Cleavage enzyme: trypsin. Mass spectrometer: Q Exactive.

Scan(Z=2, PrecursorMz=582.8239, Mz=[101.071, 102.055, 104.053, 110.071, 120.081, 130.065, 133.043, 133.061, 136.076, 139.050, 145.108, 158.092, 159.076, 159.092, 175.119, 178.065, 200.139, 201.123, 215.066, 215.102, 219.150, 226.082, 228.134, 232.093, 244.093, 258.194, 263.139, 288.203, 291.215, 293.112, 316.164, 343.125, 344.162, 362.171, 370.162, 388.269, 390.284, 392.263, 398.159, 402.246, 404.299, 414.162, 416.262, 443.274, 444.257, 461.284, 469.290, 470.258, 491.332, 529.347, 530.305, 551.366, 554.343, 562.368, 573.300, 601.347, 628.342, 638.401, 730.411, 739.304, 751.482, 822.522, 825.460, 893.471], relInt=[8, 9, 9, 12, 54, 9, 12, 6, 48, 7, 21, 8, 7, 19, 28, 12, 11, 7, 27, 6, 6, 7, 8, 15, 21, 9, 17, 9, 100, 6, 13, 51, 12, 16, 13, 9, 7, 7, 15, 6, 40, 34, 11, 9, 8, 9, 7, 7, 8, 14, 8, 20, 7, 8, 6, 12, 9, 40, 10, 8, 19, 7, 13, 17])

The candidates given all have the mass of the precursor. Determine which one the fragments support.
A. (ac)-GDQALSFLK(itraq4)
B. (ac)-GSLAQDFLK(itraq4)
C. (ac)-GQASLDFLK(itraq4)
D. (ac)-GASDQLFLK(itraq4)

Answer A: (ac)-GDQALSFLK(itraq4). b and y ions matched in the spectrum: 9 for A, 3 for B, 3 for C and 3 for D.

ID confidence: 99%
Peak assignments: 101.071 -> immonium Q, 120.081 -> immonium F, 145.108 -> tag ion, 215.066 -> b2+, 291.215 -> y1+, 343.125 -> b3+, 404.299 -> y2+, 414.162 -> b4+, 551.366 -> y3+, 638.401 -> y4+, 751.482 -> y5+, 822.522 -> y6+